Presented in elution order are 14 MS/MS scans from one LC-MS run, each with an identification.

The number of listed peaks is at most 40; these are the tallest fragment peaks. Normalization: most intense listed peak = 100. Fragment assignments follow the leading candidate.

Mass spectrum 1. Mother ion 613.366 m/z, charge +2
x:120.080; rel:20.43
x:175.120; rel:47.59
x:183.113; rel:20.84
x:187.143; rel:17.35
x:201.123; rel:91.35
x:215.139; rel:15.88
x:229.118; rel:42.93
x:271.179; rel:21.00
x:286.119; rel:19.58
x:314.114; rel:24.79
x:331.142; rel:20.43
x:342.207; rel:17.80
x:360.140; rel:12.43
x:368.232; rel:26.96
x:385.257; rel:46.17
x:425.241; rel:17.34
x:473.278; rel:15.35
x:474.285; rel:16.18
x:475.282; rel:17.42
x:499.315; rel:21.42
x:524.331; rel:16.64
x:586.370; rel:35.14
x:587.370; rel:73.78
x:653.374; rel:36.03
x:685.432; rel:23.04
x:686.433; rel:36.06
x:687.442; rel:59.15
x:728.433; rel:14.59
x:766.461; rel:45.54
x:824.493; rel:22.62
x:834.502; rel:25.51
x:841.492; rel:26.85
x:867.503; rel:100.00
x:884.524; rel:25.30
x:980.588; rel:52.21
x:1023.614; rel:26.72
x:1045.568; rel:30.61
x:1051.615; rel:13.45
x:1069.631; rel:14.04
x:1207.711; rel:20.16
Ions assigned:
* 175.12 = y1
* 385.26 = y3
* 884.52 = y7
* 499.32 = y8(2+)
* 229.12 = b2
* 342.21 = b3
* 841.49 = b7
* 1051.62 = b9
* 271.18 = y2-NH3
* 368.23 = y3-NH3
* 524.33 = y4-NH3
* 653.37 = y5-NH3
* 766.46 = y6-NH3
* 867.50 = y7-NH3
* 980.59 = y8-NH3
* 425.24 = b4-H2O
* 201.12 = a2
* 187.14 = int(IT-CO)
* 215.14 = int(IT)
Putative peptide: EVITLERPLR, good

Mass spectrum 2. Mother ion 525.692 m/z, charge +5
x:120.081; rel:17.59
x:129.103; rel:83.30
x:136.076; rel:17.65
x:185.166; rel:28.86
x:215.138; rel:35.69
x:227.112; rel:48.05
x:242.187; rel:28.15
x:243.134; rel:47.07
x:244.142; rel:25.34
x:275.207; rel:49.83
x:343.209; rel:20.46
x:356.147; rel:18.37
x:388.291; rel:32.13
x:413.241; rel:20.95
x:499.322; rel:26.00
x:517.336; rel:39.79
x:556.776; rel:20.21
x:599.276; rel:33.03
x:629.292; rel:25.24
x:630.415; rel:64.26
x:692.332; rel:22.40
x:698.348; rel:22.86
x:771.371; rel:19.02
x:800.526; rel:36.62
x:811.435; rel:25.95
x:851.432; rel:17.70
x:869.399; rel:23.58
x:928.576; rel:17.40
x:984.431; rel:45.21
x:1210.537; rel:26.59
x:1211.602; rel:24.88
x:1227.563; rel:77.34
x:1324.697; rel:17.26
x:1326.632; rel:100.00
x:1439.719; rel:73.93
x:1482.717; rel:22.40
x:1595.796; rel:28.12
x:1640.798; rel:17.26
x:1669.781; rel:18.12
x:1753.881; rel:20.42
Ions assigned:
* 275.21 = y2
* 388.29 = y3
* 517.34 = y4
* 630.42 = y5
* 800.53 = y7
* 928.58 = y9
* 811.44 = b7
* 1324.70 = b11
* 1439.72 = b12
* 1595.80 = b14
* 1753.88 = b16
* 129.10 = y1-H2O
* 499.32 = y4-H2O
* 185.17 = a2
* 343.21 = int(VSR)
* 356.15 = int(PEE)
* 413.24 = int(GLLE)
Putative peptide: IVSRPEELREDDVGTGAGLLEIKK, good

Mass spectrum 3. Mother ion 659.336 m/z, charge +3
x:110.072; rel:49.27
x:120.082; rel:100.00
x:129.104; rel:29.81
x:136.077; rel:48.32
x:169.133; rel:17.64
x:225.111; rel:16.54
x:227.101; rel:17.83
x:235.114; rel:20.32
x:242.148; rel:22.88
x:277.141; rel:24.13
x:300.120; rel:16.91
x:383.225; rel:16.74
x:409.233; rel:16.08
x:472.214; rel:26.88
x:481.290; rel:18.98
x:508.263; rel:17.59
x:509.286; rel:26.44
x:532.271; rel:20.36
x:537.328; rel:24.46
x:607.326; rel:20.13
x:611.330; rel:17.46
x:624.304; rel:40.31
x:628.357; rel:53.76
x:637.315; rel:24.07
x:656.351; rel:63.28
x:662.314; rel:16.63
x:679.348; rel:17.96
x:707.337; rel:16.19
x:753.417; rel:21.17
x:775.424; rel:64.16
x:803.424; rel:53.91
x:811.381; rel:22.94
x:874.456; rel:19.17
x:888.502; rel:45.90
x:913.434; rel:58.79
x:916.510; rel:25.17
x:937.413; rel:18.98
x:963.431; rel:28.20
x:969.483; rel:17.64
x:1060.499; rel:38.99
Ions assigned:
* 537.33 = y4
* 913.43 = y7
* 1060.50 = y8
* 509.29 = b5
* 656.35 = b6
* 803.42 = b7
* 916.51 = b8
* 129.10 = y1-H2O
* 481.29 = a5
* 628.36 = a6
* 775.42 = a7
* 110.07 = immonium H
* 120.08 = immonium F
Putative peptide: RPPSAFFLFC[+57.0215]SEHRPK, good

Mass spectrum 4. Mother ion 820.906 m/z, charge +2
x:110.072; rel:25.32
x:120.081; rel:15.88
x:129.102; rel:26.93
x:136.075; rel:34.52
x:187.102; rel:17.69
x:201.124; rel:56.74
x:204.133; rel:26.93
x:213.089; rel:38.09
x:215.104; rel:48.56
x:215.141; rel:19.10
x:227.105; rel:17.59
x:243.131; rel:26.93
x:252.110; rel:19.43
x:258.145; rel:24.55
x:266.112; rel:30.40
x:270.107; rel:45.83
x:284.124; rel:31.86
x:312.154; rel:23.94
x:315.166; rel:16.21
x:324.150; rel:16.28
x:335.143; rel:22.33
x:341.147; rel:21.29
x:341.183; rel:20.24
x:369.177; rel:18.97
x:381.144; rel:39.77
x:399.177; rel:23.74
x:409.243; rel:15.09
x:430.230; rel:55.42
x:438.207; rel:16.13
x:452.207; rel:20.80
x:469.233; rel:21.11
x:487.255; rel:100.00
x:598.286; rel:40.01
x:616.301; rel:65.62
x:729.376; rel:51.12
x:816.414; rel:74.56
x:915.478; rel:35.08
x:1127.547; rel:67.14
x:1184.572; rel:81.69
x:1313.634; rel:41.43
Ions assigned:
* 204.13 = y2
* 430.23 = y4
* 487.26 = y5
* 616.30 = y6
* 729.38 = y7
* 816.41 = y8
* 915.48 = y9
* 1127.55 = y11
* 1184.57 = y12
* 1313.63 = y13
* 215.10 = b2
* 129.10 = y1-H2O
* 315.17 = y3-H2O
* 469.23 = y5-H2O
* 598.29 = y6-H2O
* 201.12 = int(SI)
* 213.09 = int(PD)
* 227.11 = int(PE)
* 266.11 = int(EGP-H2O)
* 270.11 = int(GPD)
* 284.12 = int(EGP)
* 312.15 = int(PDV)
* 341.15 = int(GPEG)
* 369.18 = int(GPDV)
Putative peptide: VDIEGPDVSIEGPEGK, firm

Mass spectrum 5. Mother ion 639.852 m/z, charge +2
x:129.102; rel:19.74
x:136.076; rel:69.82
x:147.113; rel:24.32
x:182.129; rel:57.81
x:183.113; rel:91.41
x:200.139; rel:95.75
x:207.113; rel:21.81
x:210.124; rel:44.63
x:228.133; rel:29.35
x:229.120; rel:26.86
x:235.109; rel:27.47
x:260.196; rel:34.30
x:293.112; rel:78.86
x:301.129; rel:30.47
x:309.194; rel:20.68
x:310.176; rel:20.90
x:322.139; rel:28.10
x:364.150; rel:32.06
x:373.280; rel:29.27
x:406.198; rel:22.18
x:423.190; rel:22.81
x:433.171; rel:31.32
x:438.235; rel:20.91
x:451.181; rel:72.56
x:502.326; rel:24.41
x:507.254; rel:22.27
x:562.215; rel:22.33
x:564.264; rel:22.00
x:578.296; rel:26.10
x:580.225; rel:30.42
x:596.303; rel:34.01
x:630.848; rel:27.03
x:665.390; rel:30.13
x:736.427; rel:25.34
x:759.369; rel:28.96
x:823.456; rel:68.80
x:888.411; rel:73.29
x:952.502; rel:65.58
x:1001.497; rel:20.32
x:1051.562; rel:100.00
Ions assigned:
* 147.11 = y1
* 260.20 = y2
* 373.28 = y3
* 502.33 = y4
* 665.39 = y5
* 736.43 = y6
* 823.46 = y7
* 952.50 = y8
* 1051.56 = y9
* 228.13 = b2
* 129.10 = y1-H2O
* 210.12 = b2-H2O
* 309.19 = b3-H2O
* 310.18 = b3-NH3
* 438.24 = b4-H2O
* 596.30 = b6-H2O
* 759.37 = b7-H2O
* 888.41 = b8-H2O
* 1001.50 = b9-H2O
* 200.14 = a2
* 630.85 = precursor-H2O(2+)
* 207.11 = int(AY-CO)
* 229.12 = int(VE)
* 235.11 = int(AY)
* 293.11 = int(YE)
* 322.14 = int(SAY)
* 364.15 = int(AYE)
* 406.20 = int(YEI)
* 451.18 = int(ESAY)
* 136.08 = immonium Y
Putative peptide: QVVESAYEIIK, firm

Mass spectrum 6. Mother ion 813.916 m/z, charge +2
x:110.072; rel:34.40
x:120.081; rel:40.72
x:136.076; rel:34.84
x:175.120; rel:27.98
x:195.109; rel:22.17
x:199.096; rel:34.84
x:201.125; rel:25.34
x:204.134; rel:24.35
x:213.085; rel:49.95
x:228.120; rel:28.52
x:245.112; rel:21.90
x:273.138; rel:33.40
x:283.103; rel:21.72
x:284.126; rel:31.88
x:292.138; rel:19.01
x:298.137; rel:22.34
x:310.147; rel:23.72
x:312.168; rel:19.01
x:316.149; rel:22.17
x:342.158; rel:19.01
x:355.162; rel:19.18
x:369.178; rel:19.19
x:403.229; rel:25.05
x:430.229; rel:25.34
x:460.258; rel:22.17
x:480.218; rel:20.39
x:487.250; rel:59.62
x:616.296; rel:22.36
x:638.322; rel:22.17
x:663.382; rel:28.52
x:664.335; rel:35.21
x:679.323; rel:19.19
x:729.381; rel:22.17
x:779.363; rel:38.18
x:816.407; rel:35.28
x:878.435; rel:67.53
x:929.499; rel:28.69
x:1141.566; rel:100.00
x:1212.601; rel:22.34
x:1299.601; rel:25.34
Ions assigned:
* 204.13 = y2
* 430.23 = y4
* 487.25 = y5
* 616.30 = y6
* 729.38 = y7
* 816.41 = y8
* 929.50 = y9
* 1141.57 = y11
* 1212.60 = y12
* 316.15 = y3-NH3
* 284.13 = int(APD)
Putative peptide: VDLSAPDLSLEGPEGK, firm

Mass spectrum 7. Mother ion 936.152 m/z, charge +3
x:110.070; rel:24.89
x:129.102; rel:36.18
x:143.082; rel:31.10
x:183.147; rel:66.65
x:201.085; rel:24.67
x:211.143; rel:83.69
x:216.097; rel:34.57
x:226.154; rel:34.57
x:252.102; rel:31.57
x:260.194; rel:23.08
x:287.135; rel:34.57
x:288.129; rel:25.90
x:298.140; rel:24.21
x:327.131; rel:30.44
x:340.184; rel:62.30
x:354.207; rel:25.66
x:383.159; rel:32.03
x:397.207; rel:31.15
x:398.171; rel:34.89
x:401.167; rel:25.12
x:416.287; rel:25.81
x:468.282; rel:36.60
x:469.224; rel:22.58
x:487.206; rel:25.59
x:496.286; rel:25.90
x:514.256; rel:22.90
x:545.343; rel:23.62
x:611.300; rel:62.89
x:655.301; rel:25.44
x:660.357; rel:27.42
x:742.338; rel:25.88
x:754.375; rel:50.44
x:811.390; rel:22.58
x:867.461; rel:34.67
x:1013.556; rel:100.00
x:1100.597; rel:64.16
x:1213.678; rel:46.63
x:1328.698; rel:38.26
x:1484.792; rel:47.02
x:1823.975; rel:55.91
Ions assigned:
* 260.19 = y2
* 416.29 = y4
* 660.36 = y6
* 1013.56 = y9
* 1100.60 = y10
* 1213.68 = y11
* 1328.70 = y12
* 1484.79 = y14
* 1823.98 = y17
* 143.08 = b2
* 487.21 = b6
* 129.10 = y1-H2O
* 398.17 = b5-H2O
* 216.10 = int(SGA)
* 287.14 = int(AQS)
* 340.18 = int(PLE)
* 397.21 = int(PLEG)
* 401.17 = int(EGVD)
* 611.30 = int(PLEGVD)
* 655.30 = int(PKQDEG)
Putative peptide: AAESGAQSAPLPLEGVDISPKQDEGVLK, good

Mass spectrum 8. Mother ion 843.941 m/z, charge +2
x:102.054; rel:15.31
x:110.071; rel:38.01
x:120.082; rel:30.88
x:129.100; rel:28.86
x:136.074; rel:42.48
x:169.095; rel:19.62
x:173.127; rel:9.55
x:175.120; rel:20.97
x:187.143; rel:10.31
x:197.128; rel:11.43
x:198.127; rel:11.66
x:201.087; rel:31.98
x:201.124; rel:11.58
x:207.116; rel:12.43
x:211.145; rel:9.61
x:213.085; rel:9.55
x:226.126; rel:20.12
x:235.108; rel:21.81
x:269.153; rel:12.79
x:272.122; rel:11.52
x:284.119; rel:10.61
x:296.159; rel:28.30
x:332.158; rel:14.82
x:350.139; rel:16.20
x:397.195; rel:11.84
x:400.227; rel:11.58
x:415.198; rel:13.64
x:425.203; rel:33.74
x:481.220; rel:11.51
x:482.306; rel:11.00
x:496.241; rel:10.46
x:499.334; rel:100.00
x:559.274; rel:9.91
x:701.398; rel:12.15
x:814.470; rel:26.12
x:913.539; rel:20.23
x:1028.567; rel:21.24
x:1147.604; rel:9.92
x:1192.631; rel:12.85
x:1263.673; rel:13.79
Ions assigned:
* 175.12 = y1
* 499.33 = y4
* 701.40 = y6
* 814.47 = y7
* 913.54 = y8
* 1028.57 = y9
* 296.16 = b3
* 425.20 = b4
* 496.24 = b5
* 482.31 = y4-NH3
* 207.12 = b2-H2O
* 197.13 = a2
* 173.13 = int(LS-CO)
* 201.09 = int(AE)
* 201.12 = int(LS)
* 213.09 = int(DP)
* 235.11 = int(AY)
* 272.12 = int(AEA)
* 102.05 = immonium E
* 136.07 = immonium Y
Putative peptide: [-17.0265]-QIAEAYDVLSDPVKR, firm

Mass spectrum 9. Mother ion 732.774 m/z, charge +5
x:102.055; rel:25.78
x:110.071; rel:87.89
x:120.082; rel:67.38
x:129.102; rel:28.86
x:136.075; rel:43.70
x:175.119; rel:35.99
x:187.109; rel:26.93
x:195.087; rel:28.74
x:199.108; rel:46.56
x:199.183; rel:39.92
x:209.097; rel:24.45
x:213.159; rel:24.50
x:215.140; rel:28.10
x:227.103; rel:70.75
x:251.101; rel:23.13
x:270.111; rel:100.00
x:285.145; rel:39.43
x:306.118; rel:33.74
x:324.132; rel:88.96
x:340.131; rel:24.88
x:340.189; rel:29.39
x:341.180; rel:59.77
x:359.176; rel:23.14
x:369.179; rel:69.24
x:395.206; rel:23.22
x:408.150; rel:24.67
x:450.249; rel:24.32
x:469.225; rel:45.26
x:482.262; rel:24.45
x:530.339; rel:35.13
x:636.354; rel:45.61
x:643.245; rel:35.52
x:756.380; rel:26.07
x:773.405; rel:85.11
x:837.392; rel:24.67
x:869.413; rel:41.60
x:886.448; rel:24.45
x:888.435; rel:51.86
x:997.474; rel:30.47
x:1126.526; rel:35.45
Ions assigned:
* 175.12 = y1
* 450.25 = y3
* 636.35 = y5
* 773.41 = y6
* 888.44 = y7
* 869.41 = b8
* 997.47 = b9
* 1126.53 = b10
* 756.38 = y6-NH3
* 837.39 = b15-H2O(2+)
* 199.18 = a2
* 270.11 = int(PGD)
* 306.12 = int(HGE-H2O)
* 324.13 = int(HGE)
* 340.19 = int(PEL)
* 369.18 = int(PGDV)
* 482.26 = int(PGDVI)
* 102.06 = immonium E
* 110.07 = immonium H
* 120.08 = immonium F
Putative peptide: ILFHGEGDQEPELEPGDVIIVLDQKDHSVFQR, good

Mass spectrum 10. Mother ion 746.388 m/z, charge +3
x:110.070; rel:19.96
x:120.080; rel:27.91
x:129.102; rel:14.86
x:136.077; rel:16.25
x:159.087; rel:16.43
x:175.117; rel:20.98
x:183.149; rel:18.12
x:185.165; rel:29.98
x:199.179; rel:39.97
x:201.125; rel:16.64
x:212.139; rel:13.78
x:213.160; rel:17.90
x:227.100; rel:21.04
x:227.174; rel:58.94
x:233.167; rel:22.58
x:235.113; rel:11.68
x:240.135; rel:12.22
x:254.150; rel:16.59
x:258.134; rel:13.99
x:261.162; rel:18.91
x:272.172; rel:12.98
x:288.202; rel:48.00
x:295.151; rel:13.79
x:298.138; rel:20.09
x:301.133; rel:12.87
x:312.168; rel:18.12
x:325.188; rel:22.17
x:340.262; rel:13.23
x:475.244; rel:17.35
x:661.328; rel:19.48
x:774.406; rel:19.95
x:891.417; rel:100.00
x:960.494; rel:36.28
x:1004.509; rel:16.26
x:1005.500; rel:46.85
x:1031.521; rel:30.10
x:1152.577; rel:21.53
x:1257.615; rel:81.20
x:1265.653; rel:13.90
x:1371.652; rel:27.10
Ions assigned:
* 175.12 = y1
* 475.24 = y3
* 661.33 = y4
* 774.41 = y5
* 960.49 = y6
* 1031.52 = y7
* 1257.62 = y9
* 1371.65 = y10
* 213.16 = b2
* 295.15 = y2-NH3
* 1004.51 = y17-NH3(2+)
* 185.17 = a2
* 298.14 = int(PEA)
* 325.19 = int(PIN)
* 110.07 = immonium H
* 136.08 = immonium Y
Putative peptide: VLGTVGEPINPEAWLWYHR, firm

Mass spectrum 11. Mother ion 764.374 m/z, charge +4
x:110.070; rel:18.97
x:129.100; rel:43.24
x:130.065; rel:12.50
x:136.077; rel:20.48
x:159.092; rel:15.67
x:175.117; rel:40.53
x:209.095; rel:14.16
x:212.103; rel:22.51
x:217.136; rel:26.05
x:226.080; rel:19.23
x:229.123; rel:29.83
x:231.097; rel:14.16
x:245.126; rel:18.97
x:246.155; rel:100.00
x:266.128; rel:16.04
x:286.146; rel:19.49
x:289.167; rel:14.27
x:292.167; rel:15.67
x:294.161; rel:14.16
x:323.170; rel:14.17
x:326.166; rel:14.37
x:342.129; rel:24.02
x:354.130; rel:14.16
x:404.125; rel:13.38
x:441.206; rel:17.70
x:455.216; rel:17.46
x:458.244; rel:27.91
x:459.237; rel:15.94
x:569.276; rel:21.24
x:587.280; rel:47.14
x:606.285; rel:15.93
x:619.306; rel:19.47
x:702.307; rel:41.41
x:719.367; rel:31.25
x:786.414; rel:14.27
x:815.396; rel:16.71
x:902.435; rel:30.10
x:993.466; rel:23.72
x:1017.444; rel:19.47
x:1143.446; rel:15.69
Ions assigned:
* 175.12 = y1
* 246.16 = y2
* 458.24 = y4
* 587.28 = y5
* 702.31 = y6
* 815.40 = y7
* 902.44 = y8
* 1017.44 = y9
* 292.17 = b2
* 441.21 = y4-NH3
* 569.28 = y5-H2O
* 993.47 = b8-NH3
* 212.10 = int(PN)
* 342.13 = int(DEP)
* 404.13 = int(C[+57.0215]EN)
* 455.22 = int(LDEP)
* 136.08 = immonium Y
Putative peptide: KYPNKYESIIATLC[+57.0215]ENLDSLDEPDAR, good

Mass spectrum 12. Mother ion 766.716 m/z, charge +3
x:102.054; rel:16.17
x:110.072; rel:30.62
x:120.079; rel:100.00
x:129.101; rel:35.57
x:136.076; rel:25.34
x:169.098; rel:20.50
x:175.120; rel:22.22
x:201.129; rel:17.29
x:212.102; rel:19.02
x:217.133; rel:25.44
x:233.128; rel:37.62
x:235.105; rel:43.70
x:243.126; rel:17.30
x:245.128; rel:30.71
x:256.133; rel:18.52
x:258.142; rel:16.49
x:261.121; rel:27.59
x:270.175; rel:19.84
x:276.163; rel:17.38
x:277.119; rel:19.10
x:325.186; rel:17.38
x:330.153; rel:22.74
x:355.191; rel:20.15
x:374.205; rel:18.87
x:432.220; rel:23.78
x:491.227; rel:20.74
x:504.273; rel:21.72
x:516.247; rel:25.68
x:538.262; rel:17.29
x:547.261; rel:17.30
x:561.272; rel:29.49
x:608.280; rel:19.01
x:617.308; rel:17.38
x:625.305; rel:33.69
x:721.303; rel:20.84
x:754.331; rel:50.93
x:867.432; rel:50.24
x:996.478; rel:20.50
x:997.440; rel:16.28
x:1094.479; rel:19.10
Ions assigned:
* 175.12 = y1
* 538.26 = y4
* 625.31 = y5
* 754.33 = y6
* 867.43 = y7
* 996.48 = y8
* 261.12 = y4-NH3(2+)
* 608.28 = y5-NH3
* 256.13 = int(SPA)
* 516.25 = int(PYSPA)
* 120.08 = immonium F
* 136.08 = immonium Y
Putative peptide: VAVPYSPAVGVDFELESFSER, good

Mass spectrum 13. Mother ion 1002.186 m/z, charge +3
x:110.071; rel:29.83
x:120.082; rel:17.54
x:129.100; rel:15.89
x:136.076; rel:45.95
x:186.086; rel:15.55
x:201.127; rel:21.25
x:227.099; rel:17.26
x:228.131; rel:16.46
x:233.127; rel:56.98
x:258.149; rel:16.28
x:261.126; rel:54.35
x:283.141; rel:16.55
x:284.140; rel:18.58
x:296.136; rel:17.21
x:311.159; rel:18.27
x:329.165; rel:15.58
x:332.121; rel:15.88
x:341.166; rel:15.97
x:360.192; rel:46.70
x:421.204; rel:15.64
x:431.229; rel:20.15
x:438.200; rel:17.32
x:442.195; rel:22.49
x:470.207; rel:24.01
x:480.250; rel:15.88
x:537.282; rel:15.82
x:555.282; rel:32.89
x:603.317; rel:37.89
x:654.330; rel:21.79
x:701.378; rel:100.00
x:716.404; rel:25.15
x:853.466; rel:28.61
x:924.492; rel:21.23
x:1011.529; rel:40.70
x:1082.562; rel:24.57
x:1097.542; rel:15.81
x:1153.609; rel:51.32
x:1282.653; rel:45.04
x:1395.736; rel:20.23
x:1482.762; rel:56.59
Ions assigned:
* 431.23 = y4
* 603.32 = y6
* 716.40 = y7
* 853.47 = y8
* 924.49 = y9
* 1011.53 = y10
* 1082.56 = y11
* 1153.61 = y12
* 1282.65 = y13
* 1395.74 = y14
* 1482.76 = y15
* 228.13 = b3
* 296.14 = int(SAH)
* 360.19 = int(PYV)
* 421.20 = int(TGVY)
* 110.07 = immonium H
* 136.08 = immonium Y
Putative peptide: AVGSPYVVESTGVYLSLEAASAHITAGAQR, good

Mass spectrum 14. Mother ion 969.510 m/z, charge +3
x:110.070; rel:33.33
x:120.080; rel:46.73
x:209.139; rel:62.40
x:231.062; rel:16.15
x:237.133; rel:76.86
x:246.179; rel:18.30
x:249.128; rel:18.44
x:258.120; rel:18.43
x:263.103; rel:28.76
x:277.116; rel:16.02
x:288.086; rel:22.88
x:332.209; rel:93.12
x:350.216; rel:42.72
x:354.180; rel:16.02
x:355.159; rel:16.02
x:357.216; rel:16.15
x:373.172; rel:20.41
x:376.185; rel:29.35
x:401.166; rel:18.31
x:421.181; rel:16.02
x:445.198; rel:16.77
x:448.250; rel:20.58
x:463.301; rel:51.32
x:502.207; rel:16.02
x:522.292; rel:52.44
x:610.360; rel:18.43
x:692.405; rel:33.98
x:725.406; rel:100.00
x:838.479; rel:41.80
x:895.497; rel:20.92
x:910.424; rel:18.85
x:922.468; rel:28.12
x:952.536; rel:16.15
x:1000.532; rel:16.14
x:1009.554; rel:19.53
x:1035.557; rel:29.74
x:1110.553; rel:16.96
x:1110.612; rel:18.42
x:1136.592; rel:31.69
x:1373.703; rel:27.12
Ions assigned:
* 246.18 = y2
* 522.29 = y4
* 692.41 = y6
* 922.47 = y8
* 1136.59 = y10
* 237.13 = b2
* 350.22 = b3
* 463.30 = b4
* 610.36 = b5
* 725.41 = b6
* 838.48 = b7
* 895.50 = b8
* 448.25 = b8(2+)
* 952.54 = b9
* 1009.55 = b10
* 1110.61 = b11
* 357.22 = y3-H2O
* 332.21 = b3-H2O
* 209.14 = a2
* 231.06 = int(DD)
* 263.10 = int(FD)
* 277.12 = int(FE)
* 376.19 = int(IFD)
* 401.17 = int(IDDG)
* 110.07 = immonium H
* 120.08 = immonium F
Putative peptide: HVLIFDLGGGTFDVSVLTIDDGIFEVK, firm

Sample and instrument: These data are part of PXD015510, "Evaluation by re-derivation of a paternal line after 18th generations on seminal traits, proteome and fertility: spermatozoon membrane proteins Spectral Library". The analysed material came from Oryctolagus cuniculus cuniculus. The sample: strain: paternal line R; material: spermatozoa. Cleaved with trypsin. Instrument: TripleTOF 5600.